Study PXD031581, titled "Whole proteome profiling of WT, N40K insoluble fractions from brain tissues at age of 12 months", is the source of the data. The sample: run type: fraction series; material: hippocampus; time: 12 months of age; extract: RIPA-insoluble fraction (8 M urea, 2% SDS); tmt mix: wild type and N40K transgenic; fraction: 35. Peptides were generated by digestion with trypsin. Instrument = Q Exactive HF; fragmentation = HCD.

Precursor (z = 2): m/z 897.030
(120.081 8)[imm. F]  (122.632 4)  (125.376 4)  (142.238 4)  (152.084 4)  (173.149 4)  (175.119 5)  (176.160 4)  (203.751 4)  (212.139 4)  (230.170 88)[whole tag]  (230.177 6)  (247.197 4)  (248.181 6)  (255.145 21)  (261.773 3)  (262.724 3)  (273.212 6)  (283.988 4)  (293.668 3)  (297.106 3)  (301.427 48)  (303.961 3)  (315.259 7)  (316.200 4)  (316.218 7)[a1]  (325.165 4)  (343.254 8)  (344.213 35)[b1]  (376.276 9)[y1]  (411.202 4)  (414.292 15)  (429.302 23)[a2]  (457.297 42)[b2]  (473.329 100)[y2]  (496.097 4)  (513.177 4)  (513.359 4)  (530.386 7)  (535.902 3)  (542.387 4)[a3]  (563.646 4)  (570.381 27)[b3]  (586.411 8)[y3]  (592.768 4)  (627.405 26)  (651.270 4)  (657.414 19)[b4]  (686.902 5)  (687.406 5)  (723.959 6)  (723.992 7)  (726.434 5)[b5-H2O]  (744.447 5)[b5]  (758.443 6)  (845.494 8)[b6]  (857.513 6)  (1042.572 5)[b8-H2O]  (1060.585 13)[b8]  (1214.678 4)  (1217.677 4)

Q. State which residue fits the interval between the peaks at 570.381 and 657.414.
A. Measured gap 87.033 versus residue mass 87.032: a match to serine (S).

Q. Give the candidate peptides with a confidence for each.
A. (+229.16)-NLLSSTQSFIPK(+229.16) (secure)

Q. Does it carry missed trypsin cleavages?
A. None present.

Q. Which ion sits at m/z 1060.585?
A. m/z 1060.585 is due to b8, that is, the first 8 residues (NLLSSTQS), charge 1+.